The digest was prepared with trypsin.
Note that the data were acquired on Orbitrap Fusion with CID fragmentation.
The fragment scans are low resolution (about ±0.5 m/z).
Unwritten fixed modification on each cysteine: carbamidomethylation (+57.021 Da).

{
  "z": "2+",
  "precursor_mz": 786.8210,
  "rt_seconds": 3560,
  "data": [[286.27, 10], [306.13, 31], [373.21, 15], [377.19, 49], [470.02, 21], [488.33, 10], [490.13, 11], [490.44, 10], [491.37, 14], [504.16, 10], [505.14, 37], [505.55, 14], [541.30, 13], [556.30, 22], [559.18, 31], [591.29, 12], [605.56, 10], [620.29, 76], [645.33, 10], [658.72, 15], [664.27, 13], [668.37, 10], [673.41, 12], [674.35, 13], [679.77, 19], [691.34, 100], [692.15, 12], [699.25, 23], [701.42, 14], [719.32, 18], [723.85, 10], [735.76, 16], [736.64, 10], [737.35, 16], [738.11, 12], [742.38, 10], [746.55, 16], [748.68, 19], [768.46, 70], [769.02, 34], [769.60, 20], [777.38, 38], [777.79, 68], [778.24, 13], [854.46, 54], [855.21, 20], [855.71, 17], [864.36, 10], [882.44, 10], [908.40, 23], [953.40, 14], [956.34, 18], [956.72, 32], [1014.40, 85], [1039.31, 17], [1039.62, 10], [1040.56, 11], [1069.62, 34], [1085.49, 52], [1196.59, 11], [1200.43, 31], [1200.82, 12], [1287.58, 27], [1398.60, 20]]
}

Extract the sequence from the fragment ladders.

Converting the precursor at m/z 786.8210 (2+) to neutral mass gives 1571.627 Da.

Here is the y series, read from the C-terminus and starting from water plus a proton (19.018):
y2 306.13: +287.11 = possibly M + R, or T + W
y3 377.19: +71.06 = A
y4 505.14: +127.95 = K/Q
y5 620.29: +115.15 = D
y6 691.34: +71.05 = A
y7 854.46: +163.12 = Y
y8 1014.40: +159.94 = C(+57.02)
y9 1085.49: +71.09 = A
y10 1200.43: +114.94 = D
y11 1287.58: +87.15 = S
Subtracting the last y ion from MH+: 285.05 = possibly E + R, or V + W

Here is the b series, read from the N-terminus and starting from a proton (1.007):
b? 286.27: +285.26 = possibly E + R, or V + W
b? 373.21: +86.94 = S
b? 559.18: +185.97 = possibly W, or A + D, or E + G, or S + V
b? 719.32: +160.14 = C(+57.02)
b? 882.44: +163.12 = Y
b? 953.40: +70.96 = A
b? 1196.59: +243.19 = possibly D + K/Q, or E + N, or G + W, or R + S
b? 1398.60: +202.01 = possibly A + M, or D + S, or T + T
MH+ less water exceeds the last b ion by 156.02, corresponding to R

The complement of y 306.13 lies 131.09 from b 1398.60: M

So far the sequence reads {285.26}SDACYAD(K/Q)AMR, with masses in place of the unread parts.

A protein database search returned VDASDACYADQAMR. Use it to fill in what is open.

- VDA: calculated 285.132, observed 285.26
Its calculated mass is 1571.634 Da, and the precursor gives 1571.627.

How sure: high, 99%
Fragment matches: 306.13 y2 +MR, 377.19 y3 +A, 505.14 y4 +Q, 620.29 y5 +D, 691.34 y6 +A, 854.46 y7 +Y, 1014.40 y8 +C, 1085.49 y9 +A, 1200.43 y10 +D, 1287.58 y11 +S, 679.77 y12^2 +A, 737.35 y13^2 +D, 286.27 b3 +VDA, 373.21 b4 +S, 559.18 b6 +DA, 719.32 b7 +C, 882.44 b8 +Y, 953.40 b9 +A, 1196.59 b11 +DQ, 1398.60 b13 +AM, 674.35 y6-17, 541.30 b6-18, 864.36 b8-18, 488.33 b5 or y4-17, 777.79 prec-18^2, 692.15 y6 13C